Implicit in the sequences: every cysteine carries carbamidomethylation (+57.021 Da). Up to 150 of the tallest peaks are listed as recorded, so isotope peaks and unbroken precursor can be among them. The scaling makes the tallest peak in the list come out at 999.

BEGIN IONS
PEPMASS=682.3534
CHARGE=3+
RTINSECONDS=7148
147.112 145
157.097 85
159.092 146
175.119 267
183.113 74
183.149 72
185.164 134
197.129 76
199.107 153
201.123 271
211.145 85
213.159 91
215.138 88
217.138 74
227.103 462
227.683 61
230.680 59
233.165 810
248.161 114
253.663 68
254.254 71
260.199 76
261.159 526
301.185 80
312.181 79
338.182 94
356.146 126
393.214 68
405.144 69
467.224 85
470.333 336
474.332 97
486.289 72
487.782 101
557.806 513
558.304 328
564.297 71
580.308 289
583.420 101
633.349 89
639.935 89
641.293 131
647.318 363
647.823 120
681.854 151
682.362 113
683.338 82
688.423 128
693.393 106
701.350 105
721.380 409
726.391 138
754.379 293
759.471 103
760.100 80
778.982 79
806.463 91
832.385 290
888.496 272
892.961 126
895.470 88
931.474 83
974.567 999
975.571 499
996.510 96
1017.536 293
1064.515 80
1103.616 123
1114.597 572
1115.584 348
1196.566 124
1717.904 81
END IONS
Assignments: y10 at 1114.597, y10^2 at 557.806, y10^2 13C at 558.304, y9 at 1017.536, b8 at 832.385, y8 at 888.496, y1 at 147.112, a2 at 185.164, y6 at 688.423, internal PEE at 356.146, y2 at 248.161, b7 at 701.350, y7 at 759.471, y4 at 474.332, b2 at 213.159, internal DSAM at 405.144
Best candidate: IVSQDSAMVPEEAVDLLTK, 99%
Mods: none | Theoretical neutral mass: 2044.0398 Da | Precursor error: -0.7 ppm | Bonds covered: 11 of 18 | From protein: Transcription elongation factor (NEMVEDRAFT_v1g193553, A7SU34) | Residues: 17-35 | Organism: Nematostella vectensis | Order not shown by the fragments: I1-V2, S3-A7, V14-D15

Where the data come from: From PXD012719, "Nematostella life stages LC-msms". The biological source of the sample is Nematostella vectensis. Protein digestion was performed with trypsin. The spectra come from Q Exactive, and fragmentation was by HCD.